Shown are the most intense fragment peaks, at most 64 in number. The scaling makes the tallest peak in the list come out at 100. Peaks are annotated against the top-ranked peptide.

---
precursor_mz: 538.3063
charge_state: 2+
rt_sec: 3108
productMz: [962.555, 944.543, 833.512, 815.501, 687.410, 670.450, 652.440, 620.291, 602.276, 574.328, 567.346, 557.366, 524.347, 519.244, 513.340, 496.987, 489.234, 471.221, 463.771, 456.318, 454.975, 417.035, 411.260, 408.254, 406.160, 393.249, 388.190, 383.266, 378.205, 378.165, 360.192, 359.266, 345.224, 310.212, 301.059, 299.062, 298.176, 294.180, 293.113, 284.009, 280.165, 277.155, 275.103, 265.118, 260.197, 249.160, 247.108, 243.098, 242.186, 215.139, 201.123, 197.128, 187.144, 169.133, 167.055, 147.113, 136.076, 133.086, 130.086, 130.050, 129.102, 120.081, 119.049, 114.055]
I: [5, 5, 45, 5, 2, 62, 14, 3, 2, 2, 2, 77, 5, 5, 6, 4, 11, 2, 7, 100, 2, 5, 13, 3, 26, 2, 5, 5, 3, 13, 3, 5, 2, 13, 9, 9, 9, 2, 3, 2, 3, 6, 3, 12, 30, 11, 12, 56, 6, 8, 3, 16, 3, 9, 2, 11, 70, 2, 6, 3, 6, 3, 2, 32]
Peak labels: 114.055 (b1), 129.102 (y1-H2O), 130.086 (y1-NH3), 136.076 (imm(Y)), 147.113 (y1), 169.133 (internal PV-CO), 187.144 (internal LT-CO), 197.128 (internal PV), 215.139 (internal LT), 242.186 (y2-H2O), 243.098 (b2), 249.160 (internal YL-CO), 260.197 (y2), 265.118 (internal EY-CO), 275.103 (internal EY-H2O), 277.155 (internal YL), 280.165 (internal TPV-H2O), 293.113 (internal EY), 298.176 (internal TPV), 310.212 (internal PVL), 359.266 (y3), 360.192 (internal YLT-H2O), 378.165 (a3), 378.205 (internal YLT), 406.160 (b3), 408.254 (y7-H2O++), 411.260 (internal LTPV), 456.318 (y4), 519.244 (b4), 557.366 (y5), 620.291 (b5), 652.440 (y6-H2O), 670.450 (y6), 815.501 (y7-H2O), 833.512 (y7), 944.543 (y8-H2O), 962.555 (y8)
Best candidate: (ac)-AEYLTPVLK
ID confidence: 0.99
Modifications: acetylation on the N-terminus; Molecular formula: C51H82N10O15; Precursor error: +1.8 ppm; Species: Homo sapiens; Precursor neutral mass: 1074.598 Da; Order taken from the database: none

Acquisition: The sample comes from Homo sapiens. The peptide ions were fragmented by HCD.